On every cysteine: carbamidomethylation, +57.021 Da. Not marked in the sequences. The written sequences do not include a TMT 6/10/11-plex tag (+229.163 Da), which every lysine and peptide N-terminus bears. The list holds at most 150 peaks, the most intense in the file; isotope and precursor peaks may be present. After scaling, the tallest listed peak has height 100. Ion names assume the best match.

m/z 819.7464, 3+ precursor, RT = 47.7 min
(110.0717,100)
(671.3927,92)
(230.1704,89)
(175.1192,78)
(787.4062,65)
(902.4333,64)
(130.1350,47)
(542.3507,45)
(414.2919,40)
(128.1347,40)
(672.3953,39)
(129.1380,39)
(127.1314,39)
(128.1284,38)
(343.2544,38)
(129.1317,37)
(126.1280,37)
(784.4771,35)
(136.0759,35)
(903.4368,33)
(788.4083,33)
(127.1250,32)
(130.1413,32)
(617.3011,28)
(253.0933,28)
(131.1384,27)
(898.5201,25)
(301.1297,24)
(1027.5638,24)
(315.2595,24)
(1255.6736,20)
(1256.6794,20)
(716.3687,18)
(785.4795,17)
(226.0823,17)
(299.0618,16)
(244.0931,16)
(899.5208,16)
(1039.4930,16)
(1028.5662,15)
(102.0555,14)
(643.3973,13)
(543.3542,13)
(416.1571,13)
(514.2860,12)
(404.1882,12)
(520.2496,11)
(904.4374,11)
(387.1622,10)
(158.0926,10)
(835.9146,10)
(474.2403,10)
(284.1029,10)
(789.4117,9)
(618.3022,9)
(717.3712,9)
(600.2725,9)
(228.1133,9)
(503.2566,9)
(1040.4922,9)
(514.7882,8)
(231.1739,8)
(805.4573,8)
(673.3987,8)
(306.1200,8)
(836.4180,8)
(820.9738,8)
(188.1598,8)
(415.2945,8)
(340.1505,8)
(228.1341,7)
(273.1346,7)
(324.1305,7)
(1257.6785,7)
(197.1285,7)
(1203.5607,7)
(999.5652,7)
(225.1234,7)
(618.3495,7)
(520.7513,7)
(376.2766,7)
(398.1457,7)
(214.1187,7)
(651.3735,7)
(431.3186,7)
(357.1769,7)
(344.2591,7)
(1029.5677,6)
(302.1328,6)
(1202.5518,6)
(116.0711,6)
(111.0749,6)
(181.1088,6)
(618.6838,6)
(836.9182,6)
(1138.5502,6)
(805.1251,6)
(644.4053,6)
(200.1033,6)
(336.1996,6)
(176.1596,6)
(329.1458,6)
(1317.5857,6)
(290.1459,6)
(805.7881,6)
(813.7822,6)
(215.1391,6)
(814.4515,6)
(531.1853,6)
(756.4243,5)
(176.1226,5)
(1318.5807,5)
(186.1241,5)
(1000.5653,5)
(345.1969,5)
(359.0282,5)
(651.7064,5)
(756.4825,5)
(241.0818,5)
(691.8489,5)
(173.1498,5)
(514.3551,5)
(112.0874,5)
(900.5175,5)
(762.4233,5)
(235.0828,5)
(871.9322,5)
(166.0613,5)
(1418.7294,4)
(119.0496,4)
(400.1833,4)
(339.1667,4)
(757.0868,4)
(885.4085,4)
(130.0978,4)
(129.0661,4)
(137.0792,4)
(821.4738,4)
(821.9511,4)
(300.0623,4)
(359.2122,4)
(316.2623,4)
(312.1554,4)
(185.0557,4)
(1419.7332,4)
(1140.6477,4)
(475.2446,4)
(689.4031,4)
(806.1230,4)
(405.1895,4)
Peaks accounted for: 175.1192 -> y1 +R, 290.1459 -> y2 +D, 404.1882 -> y3 +N, 503.2566 -> y4 +V, 617.3011 -> y5 +N, 716.3687 -> y6 +V, 787.4062 -> y7 +A, 902.4333 -> y8 +D, 1039.4930 -> y9 +H, 520.2496 -> y9^2, 1202.5518 -> y10 +Y, 1317.5857 -> y11 +D, 343.2544 -> b1 +I, 414.2919 -> b2 +A, 542.3507 -> b3 +Q, 671.3927 -> b4 +E, 784.4771 -> b5 +L, 898.5201 -> b6 +N, 1027.5638 -> b7 +E, 1140.6477 -> b8 +L, 1255.6736 -> b9 +D, 1418.7294 -> b10 +Y, 835.9146 -> b12^2 +HD, 158.0926 -> y1-NH3, 387.1622 -> y3-NH3, 600.2725 -> y5-NH3, 885.4085 -> y8-NH3, 315.2595 -> a1, 514.3551 -> a3, 643.3973 -> a4, 756.4825 -> a5, 999.5652 -> a7, 186.1241 -> internal-VN-CO, 200.1033 -> internal-AQ, 214.1187 -> internal-VN, 226.0823 -> internal-NE-H2O, 228.1341 -> internal-LN, 244.0931 -> internal-NE, 253.0933 -> internal-HD, 273.1346 -> internal-YH-CO, 301.1297 -> internal-YH, 324.1305 -> internal-HDA, 329.1458 -> internal-AQE, 339.1667 -> internal-ELN-H2O, 357.1769 -> internal-ELN, 400.1833 -> internal-DAVN, 416.1571 -> internal-DYH, 531.1853 -> internal-DYHD, 102.0555 -> E immonium, 110.0717 -> H immonium, 112.0874 -> R-NH3 immonium, 136.0759 -> Y immonium, 230.1704 -> tag ion, 126.1280 -> reporter ion, 127.1250 -> reporter ion, 127.1314 -> reporter ion, 128.1284 -> reporter ion, 128.1347 -> reporter ion, 129.1317 -> reporter ion, 129.1380 -> reporter ion, 130.1350 -> reporter ion, 130.1413 -> reporter ion, 131.1384 -> reporter ion, 111.0749 -> H immonium iso1, 137.0792 -> Y immonium iso1, 176.1226 -> y1 iso1, 231.1739 -> tag ion iso1, 302.1328 -> internal-YH iso1, 316.2623 -> a1 iso1, 344.2591 -> b1 iso1, 405.1895 -> y3 iso1, 415.2945 -> b2 iso1, 520.7513 -> y9^2 iso1, 543.3542 -> b3 iso1, 618.3022 -> y5 iso1, 644.4053 -> a4 iso1, 672.3953 -> b4 iso1, 673.3987 -> b4 iso2, 717.3712 -> y6 iso1, 785.4795 -> b5 iso1, 788.4083 -> y7 iso1, 789.4117 -> y7 iso2, 836.4180 -> b12^2 iso1, 836.9182 -> b12^2 iso2, 899.5208 -> b6 iso1, 900.5175 -> b6 iso2, 903.4368 -> y8 iso1, 904.4374 -> y8 iso2, 1000.5653 -> a7 iso1, 1028.5662 -> b7 iso1, 1029.5677 -> b7 iso2, 1040.4922 -> y9 iso1, 1203.5607 -> y10 iso1, 1256.6794 -> b9 iso1, 1257.6785 -> b9 iso2, 1318.5807 -> y11 iso1, 1419.7332 -> b10 iso1
Suggested sequence: IAQELNELDYHDAVNVNDR [99%]
Modifications: only the fixed ones
Calculated monoisotopic mass: 2456.2135 Da
Mass error: +1.6 ppm
Intensity explained: 85%
Source protein: Alpha-actinin-2 (Actn2, Q9JI91)
Residues: 464-482
Taxon: Mus musculus
Observed mass: 2456.217 Da
Specificity: one end was not made by the enzyme

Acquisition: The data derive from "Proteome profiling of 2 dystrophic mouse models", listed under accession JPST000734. Taxonomy: Mus musculus. Sample details: strain: C57BL/6 background; material: tibialis anterior muscle; health: mixed: healthy and Duchenne muscular dystrophy models; time: 80 weeks of age; multiplexed genotypes: wild type, mdx, mdx52 (3 mice each); fraction: IEF fraction 22. Digestion protease: trypsin. Spectra were recorded on Q Exactive using HCD fragmentation.